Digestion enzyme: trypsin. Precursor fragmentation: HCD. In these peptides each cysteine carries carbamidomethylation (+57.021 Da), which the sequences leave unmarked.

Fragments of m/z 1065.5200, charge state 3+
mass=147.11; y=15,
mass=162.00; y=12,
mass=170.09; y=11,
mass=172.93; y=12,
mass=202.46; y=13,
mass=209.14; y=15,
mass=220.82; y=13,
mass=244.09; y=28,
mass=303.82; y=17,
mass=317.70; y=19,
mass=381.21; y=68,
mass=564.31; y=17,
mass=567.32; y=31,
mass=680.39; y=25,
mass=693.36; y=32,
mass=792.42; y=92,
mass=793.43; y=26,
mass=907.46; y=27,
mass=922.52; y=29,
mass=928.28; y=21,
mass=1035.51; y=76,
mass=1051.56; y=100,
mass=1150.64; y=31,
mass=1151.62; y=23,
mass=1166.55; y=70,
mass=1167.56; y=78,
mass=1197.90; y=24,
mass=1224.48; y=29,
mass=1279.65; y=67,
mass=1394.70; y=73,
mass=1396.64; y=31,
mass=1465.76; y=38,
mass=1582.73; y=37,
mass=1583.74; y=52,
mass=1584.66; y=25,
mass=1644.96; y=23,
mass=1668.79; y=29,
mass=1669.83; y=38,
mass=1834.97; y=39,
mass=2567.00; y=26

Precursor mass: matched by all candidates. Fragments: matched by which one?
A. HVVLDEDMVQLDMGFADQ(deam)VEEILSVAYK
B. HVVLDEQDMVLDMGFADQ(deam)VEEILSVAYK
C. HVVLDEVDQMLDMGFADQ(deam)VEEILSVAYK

HVVLDEVDQMLDMGFADQ(deam)VEEILSVAYK, listed as C. Per candidate, the matched b and y ions number 15 for A, 15 for B and 18 for C.

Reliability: 85%
Other possibilities: HVVLDEVDQMLDMGFADQVEEILSVAYK with an M+1 precursor (5%)
Peak identities for the first candidate: 147.11 y1; 381.21 y3; 567.32 y5; 680.39 y6; 922.52 y8; 1051.56 y9; 1150.64 y10; 1394.70 y12; 1465.76 y13; 1669.83 y15; 564.31 b5; 693.36 b6; 792.42 b7; 907.46 b8; 1035.51 b9; 1166.55 b10; 1279.65 b11; 1582.73 b14; 209.14 a2; 244.09 int DQ; 1167.56 b10 M+1